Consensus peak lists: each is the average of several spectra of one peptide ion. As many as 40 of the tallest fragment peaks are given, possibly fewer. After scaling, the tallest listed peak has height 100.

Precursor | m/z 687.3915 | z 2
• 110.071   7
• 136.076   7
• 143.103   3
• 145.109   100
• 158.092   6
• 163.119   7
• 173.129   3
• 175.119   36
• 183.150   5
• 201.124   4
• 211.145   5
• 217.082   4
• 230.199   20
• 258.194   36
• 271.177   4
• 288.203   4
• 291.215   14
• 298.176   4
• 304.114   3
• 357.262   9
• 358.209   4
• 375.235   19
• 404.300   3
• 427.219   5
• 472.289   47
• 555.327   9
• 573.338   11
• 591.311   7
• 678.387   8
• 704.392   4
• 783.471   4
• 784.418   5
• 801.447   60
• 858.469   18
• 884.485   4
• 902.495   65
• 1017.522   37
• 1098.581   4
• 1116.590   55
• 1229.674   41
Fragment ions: tag ion (145.109); y1-NH3 (158.092); internal-LS-CO (173.129); y1 (175.119); internal-PL-CO (183.150); internal-LS (201.124); internal-PL (211.145); internal-DT (217.082); a1 (230.199); b1 (258.194); y2-NH3 (271.177); y2 (288.203); internal-PLS (298.176); internal-SES (304.114); b2 (357.262); y3-NH3 (358.209); y3 (375.235); internal-DTPL (427.219); b3 (472.289); b4-H2O (555.327); b4 (573.338); y5 (591.311); p-H2O++ (678.387); y6 (704.392); b6 (783.471); y7-NH3 (784.418); y7 (801.447); y8-H2O (884.485); y8 (902.495); y9 (1017.522); y10-H2O (1098.581); y10 (1116.590)
Proposed sequence: [iTRAQ4plex]-IVDTPLSESLR 0.99
Mods: an iTRAQ 4-plex tag on the N-terminus
Elemental formula: C57[13C]3H104N15[15N]O20
Monoisotopic mass: 1372.7684 Da
Share of listed intensity explained: 85%
Backbone bonds with an ion: 9 of 10

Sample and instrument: The specimen is from Plasmodium falciparum. Tandem mass spectra were obtained by HCD.